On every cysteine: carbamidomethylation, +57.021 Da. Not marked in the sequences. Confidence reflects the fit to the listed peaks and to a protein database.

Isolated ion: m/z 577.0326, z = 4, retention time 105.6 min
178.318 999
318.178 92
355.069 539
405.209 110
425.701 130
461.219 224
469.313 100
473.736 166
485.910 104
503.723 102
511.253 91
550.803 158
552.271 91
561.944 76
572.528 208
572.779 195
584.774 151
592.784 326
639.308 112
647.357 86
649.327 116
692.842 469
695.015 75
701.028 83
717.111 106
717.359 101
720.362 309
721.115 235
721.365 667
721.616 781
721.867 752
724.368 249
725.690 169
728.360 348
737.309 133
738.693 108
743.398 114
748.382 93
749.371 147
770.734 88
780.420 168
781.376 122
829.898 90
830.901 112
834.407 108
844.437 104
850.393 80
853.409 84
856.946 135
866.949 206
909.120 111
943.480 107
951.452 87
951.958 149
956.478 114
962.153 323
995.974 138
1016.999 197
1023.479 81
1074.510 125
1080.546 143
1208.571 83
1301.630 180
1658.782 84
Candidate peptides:
- DKGSSFDIASIYELDKVM[Oxidation]DR | 99%
Modified residues: oxidation on M18; Formula: C99H157N25O36S; Calculated mass: 2304.0944 Da; Precursor mass error: +3.0 ppm; Share of listed intensity explained: 35%; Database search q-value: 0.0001; Precursor neutral mass: 2304.101 Da; Stretches of unproven order: D1-K2, S5-F6, E13-D15, K16-V17
Identified fragments:
178.318 999 unassigned
318.178 92 c3
355.069 539 unassigned
405.209 110 c4
425.701 130 b8^2
461.219 224 b9^2
469.313 100 unassigned
473.736 166 unassigned
485.910 104 y12^3
503.723 102 unassigned
511.253 91 y8^2
550.803 158 unassigned
552.271 91 b11-H2O^2
561.944 76 y14^3
572.528 208 precursor-H2O^4
572.779 195 precursor-NH3^4
584.774 151 z9^2
592.784 326 y9^2
639.308 112 c6
647.357 86 unassigned
649.327 116 y10^2
692.842 469 y11^2
695.015 75 unassigned
701.028 83 unassigned
717.111 106 unassigned
717.359 101 unassigned
720.362 309 unassigned
721.115 235 unassigned
721.365 667 unassigned
721.616 781 unassigned
721.867 752 unassigned
724.368 249 unassigned
725.690 169 unassigned
728.360 348 y12^2
737.309 133 b7
738.693 108 unassigned
743.398 114 unassigned
748.382 93 unassigned
749.371 147 unassigned
770.734 88 unassigned
780.420 168 unassigned
781.376 122 unassigned
829.898 90 c15^2
830.901 112 unassigned
834.407 108 z14^2
844.437 104 unassigned
850.393 80 b8
853.409 84 unassigned
856.946 135 unassigned
866.949 206 unassigned
909.120 111 unassigned
943.480 107 c17^2
951.452 87 z16^2
951.958 149 z16^2 13C
956.478 114 unassigned
962.153 323 unassigned
995.974 138 unassigned
1016.999 197 c18^2
1023.479 81 z18^2
1074.510 125 c19^2
1080.546 143 unassigned
1208.571 83 unassigned
1301.630 180 c12
1658.782 84 c15

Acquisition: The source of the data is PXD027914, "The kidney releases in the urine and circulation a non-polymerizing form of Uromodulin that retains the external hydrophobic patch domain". Sample details: organism: Homo sapiens; method: Orbitrap Fusion Lumos, trypsin digest, EThcD. Enzyme used for proteolysis: trypsin. MS/MS fragmentation: EThcD.